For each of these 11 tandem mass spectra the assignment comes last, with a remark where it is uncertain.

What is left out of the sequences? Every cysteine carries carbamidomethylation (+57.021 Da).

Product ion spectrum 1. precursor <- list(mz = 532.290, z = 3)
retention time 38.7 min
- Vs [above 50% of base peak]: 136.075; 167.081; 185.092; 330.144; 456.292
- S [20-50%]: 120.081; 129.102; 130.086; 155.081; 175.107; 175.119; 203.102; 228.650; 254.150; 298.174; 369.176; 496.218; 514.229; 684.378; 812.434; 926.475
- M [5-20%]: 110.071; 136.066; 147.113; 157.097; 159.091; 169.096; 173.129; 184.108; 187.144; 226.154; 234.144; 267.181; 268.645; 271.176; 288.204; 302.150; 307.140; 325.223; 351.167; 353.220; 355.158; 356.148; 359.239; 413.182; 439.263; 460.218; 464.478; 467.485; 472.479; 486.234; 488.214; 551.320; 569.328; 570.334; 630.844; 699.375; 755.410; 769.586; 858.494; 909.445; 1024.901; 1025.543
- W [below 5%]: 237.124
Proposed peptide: TTLPGVVN[Deamidated]GANNPAIR
Assignment confidence: 0.60
Other candidates: TTLPGVVNGANNPAIR as its M+1 isotope, 0.40
The extra dalton could be deamidation or an isotope peak.
Marked peaks (top candidate): 456.292 is y(4) | 185.092 is b(2)-H2O | 684.378 is y(6) | 203.102 is b(2) | 254.150 is int PGV | 175.107 is a(2) | 175.119 is y(1) | 298.174 is b(3)-H2O | 812.434 is y(8) | 228.650 is y(4)²⁺ | 570.334 is y(5) | 755.410 is y(7) | 569.328 is b(6) | 353.220 is int PGVV | 288.204 is y(2) | 551.320 is b(6)-H2O | 439.263 is y(4)-NH3 | 359.239 is y(3) | 271.176 is y(2)-NH3

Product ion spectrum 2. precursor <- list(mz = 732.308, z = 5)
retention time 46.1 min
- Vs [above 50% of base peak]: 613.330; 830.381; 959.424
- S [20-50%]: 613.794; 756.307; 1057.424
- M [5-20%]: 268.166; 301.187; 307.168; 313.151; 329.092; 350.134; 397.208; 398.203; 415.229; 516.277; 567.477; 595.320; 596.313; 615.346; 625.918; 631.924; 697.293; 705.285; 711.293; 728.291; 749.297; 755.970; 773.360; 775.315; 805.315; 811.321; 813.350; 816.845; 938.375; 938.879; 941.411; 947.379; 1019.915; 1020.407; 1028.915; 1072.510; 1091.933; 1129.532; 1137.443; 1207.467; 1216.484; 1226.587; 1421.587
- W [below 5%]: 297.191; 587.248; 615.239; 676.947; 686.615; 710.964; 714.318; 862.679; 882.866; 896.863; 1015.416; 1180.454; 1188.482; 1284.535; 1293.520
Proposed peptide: YADAGHVCHLCHPNCTYGCTGPGLEGCPTNGPK
Assignment confidence: 0.99
Mods: only the fixed ones | Formula: C151H225N47O50S5
Marked peaks: 830.381 is y(8) | 613.330 is y(6) | 959.424 is y(9) | 1057.424 is b(18)²⁺ | 613.794 is y(12)²⁺ | 773.360 is y(7) | 1129.532 is y(11) | 1216.484 is b(21)²⁺ | 711.293 is b(12)²⁺ | 938.879 is b(16)-NH3²⁺ | 301.187 is y(3) | 941.411 is y(9)-H2O | 1072.510 is y(10) | 705.285 is b(18)³⁺ | 938.375 is b(16)-H2O²⁺ | 947.379 is b(16)²⁺ | 1028.915 is b(17)²⁺ | 415.229 is y(4) | 1020.407 is b(17)-NH3²⁺ | 1421.587 is b(12) | 397.208 is int PGLE | 631.924 is b(16)³⁺ | 307.168 is y(6)²⁺ | 1137.443 is b(19)²⁺ | 816.845 is b(14)²⁺ | 516.277 is y(5) | 350.134 is b(3) | 1226.587 is y(12) | 268.166 is int PGL | 811.321 is b(21)³⁺ | 813.350 is y(8)-NH3 | 398.203 is y(4)-NH3 | 595.320 is y(6)-H2O | 1019.915 is b(17)-H2O²⁺ | 313.151 is int PTN | 1207.467 is b(21)-H2O²⁺ | 862.679 is b(23)³⁺ | 714.318 is b(7) | 1293.520 is b(23)²⁺ | 896.863 is b(15)²⁺ | 1284.535 is b(11)

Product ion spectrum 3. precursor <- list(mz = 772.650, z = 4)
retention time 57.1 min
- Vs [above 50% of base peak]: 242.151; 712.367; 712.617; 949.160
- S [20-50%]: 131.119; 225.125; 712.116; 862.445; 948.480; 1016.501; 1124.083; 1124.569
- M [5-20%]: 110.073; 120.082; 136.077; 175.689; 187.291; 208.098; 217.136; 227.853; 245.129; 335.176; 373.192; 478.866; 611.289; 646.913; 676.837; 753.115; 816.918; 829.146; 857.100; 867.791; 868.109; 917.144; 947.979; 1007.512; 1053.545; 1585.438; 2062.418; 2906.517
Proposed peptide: IQPFQN[Deamidated]LTLHPASSSLHYSLQLFEGMK
Assignment confidence: 0.40
Other candidates: IQPFQ[Deamidated]NLTLHPASSSLHYSLQLFEGMK, 0.20; IQPFQNLTLHPASSSLHYSLQ[Deamidated]LFEGMK, 0.15; IQPFQNLTLHPASSSLHYSLQLFEGMK as its M+1 isotope, 0.15
Marked peaks (top candidate): 242.151 is b(2) | 712.617 is y(25)⁴⁺ iso1 | 712.367 is y(25)⁴⁺ | 948.480 is y(8)-NH3 | 1016.501 is y(18)²⁺ | 225.125 is b(2)-NH3 | 947.979 is y(17)²⁺ | 917.144 is y(24)³⁺ | 110.073 is immonium H | 1007.512 is y(18)-H2O²⁺ | 120.082 is immonium F | 373.192 is int QPF | 335.176 is y(3) | 676.837 is y(11)²⁺ | 868.109 is y(23)³⁺ | 611.289 is y(5) | 136.077 is immonium Y

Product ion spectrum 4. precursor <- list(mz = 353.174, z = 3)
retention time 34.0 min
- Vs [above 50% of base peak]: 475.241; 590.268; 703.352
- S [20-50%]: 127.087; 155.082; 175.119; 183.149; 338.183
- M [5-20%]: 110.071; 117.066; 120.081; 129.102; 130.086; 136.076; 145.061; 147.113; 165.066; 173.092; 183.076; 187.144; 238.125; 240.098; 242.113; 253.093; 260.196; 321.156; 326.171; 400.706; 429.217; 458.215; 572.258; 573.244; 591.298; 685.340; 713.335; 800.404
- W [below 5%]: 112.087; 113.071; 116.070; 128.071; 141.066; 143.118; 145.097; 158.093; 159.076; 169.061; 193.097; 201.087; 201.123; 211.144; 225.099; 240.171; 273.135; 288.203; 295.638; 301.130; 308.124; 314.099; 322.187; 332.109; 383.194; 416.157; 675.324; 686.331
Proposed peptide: [Acetyl]-ASGPIDHYR
Assignment confidence: 0.99
Mods: acetylation on the N-terminus | Formula: C46H68N14O15
Marked peaks: 590.268 is y(4) | 475.241 is y(3) | 703.352 is y(5) | 127.087 is int GP-CO | 155.082 is int GP | 175.119 is y(1) | 183.149 is int PI-CO | 338.183 is y(2) | 173.092 is a(2) | 400.706 is y(6)²⁺ | 800.404 is y(6) | 253.093 is int DH | 110.071 is immonium H | 326.171 is int PID | 117.066 is int SG-CO | 321.156 is y(2)-NH3 | 145.061 is int SG | 183.076 is b(2)-H2O | 573.244 is y(4)-NH3 | 458.215 is y(3)-NH3 | 242.113 is int SGP | 240.098 is b(3)-H2O | 136.076 is immonium Y | 238.125 is y(3)²⁺ | 685.340 is y(5)-H2O | 429.217 is y(7)²⁺ | 572.258 is y(4)-H2O | 201.087 is b(2) | 211.144 is int PI | 225.099 is int DH-CO | 301.130 is int HY | 416.157 is int DHY | 112.087 is immonium R-NH3 | 295.638 is y(4)²⁺ | 273.135 is int HY-CO | 158.093 is y(1)-NH3 | 686.331 is y(5)-NH3 | 383.194 is int GPID

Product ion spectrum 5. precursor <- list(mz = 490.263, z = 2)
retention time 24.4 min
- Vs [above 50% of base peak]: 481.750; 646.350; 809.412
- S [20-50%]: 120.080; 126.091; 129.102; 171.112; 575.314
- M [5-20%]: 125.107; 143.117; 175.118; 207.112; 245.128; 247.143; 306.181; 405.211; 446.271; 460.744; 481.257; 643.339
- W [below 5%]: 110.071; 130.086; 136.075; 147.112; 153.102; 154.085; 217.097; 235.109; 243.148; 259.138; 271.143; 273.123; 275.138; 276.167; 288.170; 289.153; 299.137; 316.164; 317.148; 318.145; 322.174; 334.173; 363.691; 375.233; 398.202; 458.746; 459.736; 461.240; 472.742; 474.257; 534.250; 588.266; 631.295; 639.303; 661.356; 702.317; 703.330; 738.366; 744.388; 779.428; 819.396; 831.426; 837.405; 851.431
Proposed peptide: [Acetyl]-KYAEAVTR
Assignment confidence: 0.99
Mods: acetylation on the N-terminus | Formula: C43H70N12O14
Marked peaks: 646.350 is y(6) | 481.750 is parent-NH3²⁺ | 809.412 is y(7) | 171.112 is b(1) | 575.314 is y(5) | 446.271 is y(4) | 481.257 is parent-H2O²⁺ | 143.117 is a(1) | 175.118 is y(1) | 405.211 is b(3) | 306.181 is a(2) | 207.112 is int YA-CO | 334.173 is b(2) | 136.075 is immonium Y | 375.233 is y(3) | 235.109 is int YA | 259.138 is y(2)-NH3 | 317.148 is b(2)-NH3 | 316.164 is b(2)-H2O | 588.266 is b(5)-NH3 | 534.250 is b(4) | 276.167 is y(2)

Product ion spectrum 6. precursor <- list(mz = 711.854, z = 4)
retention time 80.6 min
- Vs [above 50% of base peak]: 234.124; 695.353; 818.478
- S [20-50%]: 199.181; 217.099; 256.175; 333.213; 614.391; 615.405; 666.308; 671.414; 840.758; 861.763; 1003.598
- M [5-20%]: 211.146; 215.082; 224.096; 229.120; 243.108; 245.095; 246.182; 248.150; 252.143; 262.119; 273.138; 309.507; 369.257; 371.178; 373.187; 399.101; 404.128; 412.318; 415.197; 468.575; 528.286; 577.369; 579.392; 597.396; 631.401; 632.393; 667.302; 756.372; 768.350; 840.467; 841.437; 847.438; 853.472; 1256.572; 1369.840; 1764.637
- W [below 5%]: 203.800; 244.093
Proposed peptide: NFGEDM[Oxidation]DDERLKDLFGKFGPALSVK
Assignment confidence: 0.90
Mods: oxidation on M6 | Formula: C126H194N32O41S
Marked peaks: 234.124 is a(2) | 818.478 is y(8) | 671.414 is y(7) | 614.391 is y(6) | 1003.598 is y(10) | 333.213 is y(3) | 861.763 is y(23)³⁺ | 246.182 is y(2) | 262.119 is b(2) | 245.095 is b(2)-NH3 | 373.187 is int FGPA | 229.120 is int DL

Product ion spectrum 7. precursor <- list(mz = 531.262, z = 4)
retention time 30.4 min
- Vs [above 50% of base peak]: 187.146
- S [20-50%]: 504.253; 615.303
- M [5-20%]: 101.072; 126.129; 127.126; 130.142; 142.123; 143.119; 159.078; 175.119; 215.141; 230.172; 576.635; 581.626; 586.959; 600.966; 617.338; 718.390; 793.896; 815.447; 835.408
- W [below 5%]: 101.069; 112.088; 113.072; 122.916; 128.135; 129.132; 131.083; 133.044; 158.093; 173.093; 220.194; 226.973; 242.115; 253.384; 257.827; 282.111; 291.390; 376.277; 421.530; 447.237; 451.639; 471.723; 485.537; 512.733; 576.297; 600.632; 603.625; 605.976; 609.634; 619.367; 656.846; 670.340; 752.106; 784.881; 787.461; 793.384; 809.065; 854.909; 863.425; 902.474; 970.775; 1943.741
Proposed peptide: TITGM[Oxidation]CNNRRSPTLGASNR
Assignment confidence: 0.90
Mods: oxidation on M5 | Formula: C82H144N32O30S2
Marked peaks: 187.146 is a(2) | 504.253 is y(5) | 175.119 is y(1) | 617.338 is y(6) | 815.447 is y(8) | 215.141 is b(2) | 159.078 is int TG | 718.390 is y(7) | 902.474 is y(9) | 133.044 is immonium C(cam) | 112.088 is immonium R-NH3 | 131.083 is int TG-CO | 793.384 is y(14)-NH3²⁺ | 447.237 is y(4) | 158.093 is y(1)-NH3

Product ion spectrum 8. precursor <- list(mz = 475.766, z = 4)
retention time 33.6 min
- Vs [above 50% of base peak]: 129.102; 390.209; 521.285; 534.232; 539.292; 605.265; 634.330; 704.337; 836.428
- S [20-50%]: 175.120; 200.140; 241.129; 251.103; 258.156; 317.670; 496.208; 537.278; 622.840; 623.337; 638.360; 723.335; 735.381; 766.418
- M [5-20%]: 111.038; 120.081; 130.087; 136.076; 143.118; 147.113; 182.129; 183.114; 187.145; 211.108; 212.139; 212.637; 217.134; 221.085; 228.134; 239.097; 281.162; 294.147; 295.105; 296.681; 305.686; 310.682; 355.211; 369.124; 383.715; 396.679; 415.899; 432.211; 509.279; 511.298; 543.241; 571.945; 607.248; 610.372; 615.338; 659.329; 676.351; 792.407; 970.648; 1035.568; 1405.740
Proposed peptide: TRPPSVQVAKTTPFNTR
Assignment confidence: 0.99
Mods: none | Formula: C83H138N26O25
Marked peaks: 634.330 is y(5) | 521.285 is b(5)-H2O | 539.292 is b(5) | 836.428 is y(7) | 390.209 is y(3) | 241.129 is b(2)-NH3 | 735.381 is y(6) | 200.140 is int AK | 317.670 is y(5)²⁺ | 638.360 is b(6) | 623.337 is y(11)-NH3²⁺ | 537.278 is y(4) | 258.156 is b(2) | 622.840 is y(11)-H2O²⁺ | 175.120 is y(1) | 766.418 is b(7) | 610.372 is a(6) | 1035.568 is y(9) | 383.715 is b(7)²⁺ | 509.279 is y(9)-H2O²⁺ | 228.134 is int VQ | 355.211 is b(3) | 511.298 is a(5) | 120.081 is immonium F | 310.682 is b(6)-H2O²⁺

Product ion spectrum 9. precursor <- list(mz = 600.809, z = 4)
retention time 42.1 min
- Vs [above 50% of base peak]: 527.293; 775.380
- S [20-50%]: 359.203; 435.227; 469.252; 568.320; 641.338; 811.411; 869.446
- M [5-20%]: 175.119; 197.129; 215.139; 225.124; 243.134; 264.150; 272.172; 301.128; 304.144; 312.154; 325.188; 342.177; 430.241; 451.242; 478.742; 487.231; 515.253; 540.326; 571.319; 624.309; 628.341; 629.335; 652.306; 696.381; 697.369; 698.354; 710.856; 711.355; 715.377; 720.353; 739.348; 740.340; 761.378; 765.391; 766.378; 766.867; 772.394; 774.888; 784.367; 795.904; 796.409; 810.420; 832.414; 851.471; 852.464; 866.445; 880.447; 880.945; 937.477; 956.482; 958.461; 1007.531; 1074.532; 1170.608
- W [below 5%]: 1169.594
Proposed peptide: RPAGSVQNPVYHN[Deamidated]QPLNPAPSR
Assignment confidence: 0.40
Other candidates: RPAGSVQNPVYHNQ[Deamidated]PLNPAPSR, 0.40; RPAGSVQN[Deamidated]PVYHNQPLNPAPSR, 0.15
The peaks do not settle the modification site.
Marked peaks (top candidate): 527.293 is y(5) | 775.380 is b(14)²⁺ | 359.203 is y(3) | 641.338 is y(6) | 568.320 is b(6) | 469.252 is b(5) | 711.355 is b(13)²⁺ | 696.381 is b(7) | 540.326 is a(6) | 810.420 is b(8) | 264.150 is y(5)²⁺ | 342.177 is y(3)-NH3 | 175.119 is y(1) | 937.477 is b(17)²⁺ | 430.241 is y(4) | 880.945 is b(16)²⁺ iso1 | 325.188 is int PLN | 851.471 is y(8) | 796.409 is y(14)²⁺ iso1 | 740.340 is int PVYHN[Deamidated]Q | 880.447 is b(16)²⁺ | 197.129 is int PV | 795.904 is y(14)²⁺ | 451.242 is b(5)-H2O | 766.867 is b(14)-NH3²⁺ | 766.378 is b(14)-H2O²⁺ | 624.309 is y(6)-NH3 | 301.128 is int YH

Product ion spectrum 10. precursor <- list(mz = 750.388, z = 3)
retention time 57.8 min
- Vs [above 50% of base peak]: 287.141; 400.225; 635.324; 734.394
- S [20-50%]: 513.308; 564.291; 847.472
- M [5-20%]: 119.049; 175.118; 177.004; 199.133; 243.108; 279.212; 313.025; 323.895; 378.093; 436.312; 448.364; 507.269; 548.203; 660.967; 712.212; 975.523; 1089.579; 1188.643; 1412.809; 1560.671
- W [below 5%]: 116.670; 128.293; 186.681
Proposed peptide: [Carbamyl]-MLLLADM[Oxidation]DVVNQLVAGGQFR
Assignment confidence: 0.50
Other candidates: [Carbamyl]-M[Oxidation]LLLADMDVVNQLVAGGQFR, 0.35
The peaks do not settle the modification site.
Marked peaks (top candidate): 635.324 is y(6) | 734.394 is y(7) | 564.291 is y(5) | 847.472 is y(8) | 1089.579 is y(10) | 243.108 is int NQ | 1188.643 is y(11) | 975.523 is y(9) | 507.269 is y(4) | 378.093 is int DM[Oxidation]D | 175.118 is y(1)

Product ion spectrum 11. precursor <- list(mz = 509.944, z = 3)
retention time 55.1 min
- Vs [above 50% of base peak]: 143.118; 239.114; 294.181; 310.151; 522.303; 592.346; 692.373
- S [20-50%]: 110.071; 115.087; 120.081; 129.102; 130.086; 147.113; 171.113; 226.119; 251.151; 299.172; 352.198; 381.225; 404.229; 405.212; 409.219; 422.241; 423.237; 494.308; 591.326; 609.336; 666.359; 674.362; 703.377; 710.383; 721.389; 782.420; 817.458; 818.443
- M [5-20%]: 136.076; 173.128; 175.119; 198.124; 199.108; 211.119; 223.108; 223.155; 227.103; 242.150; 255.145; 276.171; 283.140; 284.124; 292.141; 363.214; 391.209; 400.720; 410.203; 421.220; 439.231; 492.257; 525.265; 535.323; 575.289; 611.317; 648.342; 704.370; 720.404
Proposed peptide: VATHLSTPQ[Deamidated]GLQFK
Assignment confidence: 0.99
Mods: deamidation on Q9 | Formula: C69H110N18O21
Marked peaks: 592.346 is y(5) | 294.181 is y(2) | 143.118 is a(2) | 522.303 is b(5) | 239.114 is int TH | 692.373 is b(7)-H2O | 310.151 is int ATH | 409.219 is b(4) | 129.102 is y(1)-H2O | 405.212 is y(3)-NH3 | 299.172 is int GLQ | 818.443 is y(7) | 147.113 is y(1) | 120.081 is immonium F | 171.113 is b(2) | 423.237 is int ATHL | 110.071 is immonium H | 591.326 is b(6)-H2O | 721.389 is y(6) | 352.198 is int THL | 710.383 is b(7) | 404.229 is y(3)-H2O | 494.308 is a(5) | 251.151 is int HL | 609.336 is b(6) | 130.086 is y(1)-NH3 | 381.225 is a(4) | 422.241 is y(3) | 223.155 is int HL-CO | 199.108 is int TP | 535.323 is y(4) | 391.209 is b(4)-H2O | 292.141 is int ATH-H2O | 276.171 is y(2)-H2O | 525.265 is int PQ[Deamidated]GLQ | 284.124 is int PQ[Deamidated]G | 227.103 is int PQ[Deamidated] | 439.231 is int THLS | 242.150 is int LQ | 211.119 is int TH-CO

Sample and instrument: The sample was obtained from Homo sapiens. The protease used was trypsin. Fragmentation by HCD.